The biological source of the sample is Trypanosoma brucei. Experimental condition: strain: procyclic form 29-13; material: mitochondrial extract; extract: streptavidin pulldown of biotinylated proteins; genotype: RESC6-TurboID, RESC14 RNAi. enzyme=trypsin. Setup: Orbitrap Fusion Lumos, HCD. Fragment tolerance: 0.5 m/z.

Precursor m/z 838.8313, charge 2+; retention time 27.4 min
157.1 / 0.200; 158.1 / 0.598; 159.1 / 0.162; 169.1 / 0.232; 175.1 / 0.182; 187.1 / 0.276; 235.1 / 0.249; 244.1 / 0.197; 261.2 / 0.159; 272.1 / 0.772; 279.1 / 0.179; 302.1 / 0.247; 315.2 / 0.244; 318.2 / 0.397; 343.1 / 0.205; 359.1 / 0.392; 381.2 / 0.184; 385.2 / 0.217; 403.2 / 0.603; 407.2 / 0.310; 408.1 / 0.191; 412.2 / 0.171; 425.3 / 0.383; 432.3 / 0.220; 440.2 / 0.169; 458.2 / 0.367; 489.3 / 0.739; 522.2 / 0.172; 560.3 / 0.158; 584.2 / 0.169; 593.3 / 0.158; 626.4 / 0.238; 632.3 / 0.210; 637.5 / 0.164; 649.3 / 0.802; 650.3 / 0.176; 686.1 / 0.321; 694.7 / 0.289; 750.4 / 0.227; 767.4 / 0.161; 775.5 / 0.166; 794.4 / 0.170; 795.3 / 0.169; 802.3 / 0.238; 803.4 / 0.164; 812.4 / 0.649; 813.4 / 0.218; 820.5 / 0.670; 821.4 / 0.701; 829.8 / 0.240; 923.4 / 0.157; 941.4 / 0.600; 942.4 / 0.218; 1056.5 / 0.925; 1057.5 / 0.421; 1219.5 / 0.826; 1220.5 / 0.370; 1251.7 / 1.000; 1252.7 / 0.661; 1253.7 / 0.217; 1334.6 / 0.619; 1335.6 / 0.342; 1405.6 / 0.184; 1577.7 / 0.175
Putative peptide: VGDADYDEYC[+57.0215]GNGGGK
P(correct): 0.99
Molecular formula: C68H97N19O29S | Calculated monoisotopic mass: 1675.6420 Da | Explained intensity: 53% | Bonds covered: 13 of 15 | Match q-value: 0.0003 | Protein's organism: Trypanosoma brucei | Measured neutral mass: 1675.648 Da | Order not fixed by the main ion series: G14-K16
Annotation:
157.1	b(2)
187.1	y(2)-NH3
244.1	a(3) or y(3)-NH3
261.2	y(3)
272.1	b(3)
315.2	a(4)
318.2	y(4)
343.1	b(4)
432.3	y(5)
440.2	b(5)-H2O
458.2	b(5)
489.3	y(6)
593.3	a(6)
632.3	y(7)-NH3
649.3	y(7)
650.3	y(7) iso1
794.4	y(8)-H2O
812.4	y(8)
813.4	y(8) iso1
829.8	precursor-H2O^2
923.4	y(9)-H2O
941.4	y(9)
942.4	y(9) iso1
1056.5	y(10)
1057.5	y(10) iso1
1219.5	y(11)
1220.5	y(11) iso1
1334.6	y(12)
1335.6	y(12) iso1
1405.6	y(13)
1577.7	y(15)